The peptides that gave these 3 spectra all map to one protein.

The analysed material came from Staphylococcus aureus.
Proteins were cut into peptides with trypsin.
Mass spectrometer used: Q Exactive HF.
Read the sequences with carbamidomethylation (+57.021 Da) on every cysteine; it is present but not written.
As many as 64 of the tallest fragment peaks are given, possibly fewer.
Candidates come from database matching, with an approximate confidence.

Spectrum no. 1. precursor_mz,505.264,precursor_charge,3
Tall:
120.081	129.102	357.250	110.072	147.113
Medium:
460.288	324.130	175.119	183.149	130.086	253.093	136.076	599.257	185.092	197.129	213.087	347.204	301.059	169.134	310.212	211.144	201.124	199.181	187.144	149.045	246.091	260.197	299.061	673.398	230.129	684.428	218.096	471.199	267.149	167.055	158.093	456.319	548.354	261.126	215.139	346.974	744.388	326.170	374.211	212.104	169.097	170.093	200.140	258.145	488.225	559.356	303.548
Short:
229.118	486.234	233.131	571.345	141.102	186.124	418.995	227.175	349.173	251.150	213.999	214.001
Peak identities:
175.119: y1 +R
347.204: y3 +TA
460.288: y4 +I
559.356: y5 +V
673.398: y6 +N
253.093: b2 +DH
324.130: b3 +A
471.199: b4 +F
599.257: b5 +Q
158.093: y1-NH3
110.072: H immonium
120.081: F immonium
Peptide: DHAFQIENVITAR - 0.99
Probable second peptide in the scan: DPIIDVPLK (2+), giving y1 147.113, b2 213.087, y2 260.197, b3 326.170, y3 357.250, y4 456.319, y5 571.345, y6 684.428

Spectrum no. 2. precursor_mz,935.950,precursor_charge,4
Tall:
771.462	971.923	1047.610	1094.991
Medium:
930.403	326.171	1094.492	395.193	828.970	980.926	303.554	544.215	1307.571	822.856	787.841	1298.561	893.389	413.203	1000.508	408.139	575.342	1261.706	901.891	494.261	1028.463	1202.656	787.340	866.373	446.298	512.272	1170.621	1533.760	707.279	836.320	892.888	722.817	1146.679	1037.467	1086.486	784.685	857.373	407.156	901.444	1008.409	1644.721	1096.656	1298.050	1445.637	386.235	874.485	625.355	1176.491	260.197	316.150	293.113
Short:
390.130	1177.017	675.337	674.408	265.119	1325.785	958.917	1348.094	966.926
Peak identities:
260.197: y2 +LK
446.298: y4 +SV
575.342: y5 +E
674.408: y6 +V
771.462: y7 +P
386.235: y7^2
1047.610: y9 +LY
1146.679: y10 +V
1261.706: y11 +D
407.156: b3 +NEY
544.215: b4 +H
707.279: b5 +Y
836.320: b6 +E
1008.409: b8 +AT
1307.571: b10 +WL
722.817: b11^2 +H
787.340: b12^2 +E
1644.721: b13 +A
822.856: b13^2
866.373: b14^2 +S
901.891: b15^2 +A
930.403: b16^2 +G
980.926: b17^2 +T
1037.467: b18^2 +L
1094.492: b19^2 +N
1298.050: b22^2 +YED
390.130: b3-NH3
857.373: b14-H2O^2
892.888: b15-H2O^2
971.923: b17-H2O^2
1028.463: b18-H2O^2
265.119: internal-EY-CO
293.113: internal-EY
316.150: internal-VES
326.171: internal-PVE
408.139: internal-YED
413.203: internal-PVES
512.272: internal-PVESV
625.355: internal-PVESVL
787.841: b12^2 13C
893.389: b15-H2O^2 13C
1094.991: b19^2 13C
1298.561: b22^2 13C
Peptide: NEYHYEATWLHEASAGTLNYEDVLYPVESVLK - 0.99

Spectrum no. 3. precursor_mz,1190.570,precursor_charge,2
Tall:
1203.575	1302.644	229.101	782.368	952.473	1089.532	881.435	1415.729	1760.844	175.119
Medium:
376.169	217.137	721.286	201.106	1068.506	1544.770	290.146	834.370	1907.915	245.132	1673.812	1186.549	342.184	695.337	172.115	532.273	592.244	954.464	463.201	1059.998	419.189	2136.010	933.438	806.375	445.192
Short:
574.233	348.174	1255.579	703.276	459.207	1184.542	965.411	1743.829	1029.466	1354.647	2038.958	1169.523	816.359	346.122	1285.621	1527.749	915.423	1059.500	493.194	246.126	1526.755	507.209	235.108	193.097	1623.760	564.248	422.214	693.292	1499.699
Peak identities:
175.119: y1 +R
290.146: y2 +D
419.189: y3 +E
532.273: y4 +L
695.337: y5 +Y
782.368: y6 +S
881.435: y7 +V
952.473: y8 +A
1089.532: y9 +H
1203.575: y10 +N
1302.644: y11 +V
1415.729: y12 +L
1544.770: y13 +E
1673.812: y14 +E
1760.844: y15 +S
1907.915: y16 +F
954.464: y16^2
2038.958: y17 +M
2136.010: y18 +P
1068.506: y18^2
245.132: b2 +ML
342.184: b3 +P
965.411: b8
1499.699: b13
1186.549: y10-NH3
1285.621: y11-NH3
1526.755: y13-H2O
1527.749: y13-NH3
1743.829: y15-NH3
1059.500: y18-H2O^2
1059.998: y18-NH3^2
217.137: a2
201.106: internal-PM-CO
229.101: internal-PM
235.108: internal-FS
346.122: internal-SEE
376.169: internal-PMF
422.214: internal-VNHA
459.207: internal-SEEL
463.201: internal-PMFS
493.194: internal-FSEE
592.244: internal-PMFSE
721.286: internal-PMFSEE
Peptide: MLPMFSEELVNHAVSYLEDR - 0.99

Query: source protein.
Type II NADH:quinone oxidoreductase (SAV0941, Q99VE0).

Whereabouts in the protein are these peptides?
NEYHYEATWLHEASAGTLNYEDVLYPVESVLK (41-72), DHAFQIENVITAR (123-135), MLPMFSEELVNHAVSYLEDR (206-225).

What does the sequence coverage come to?
The protein has 402 residues and they cover 65 of them (16%).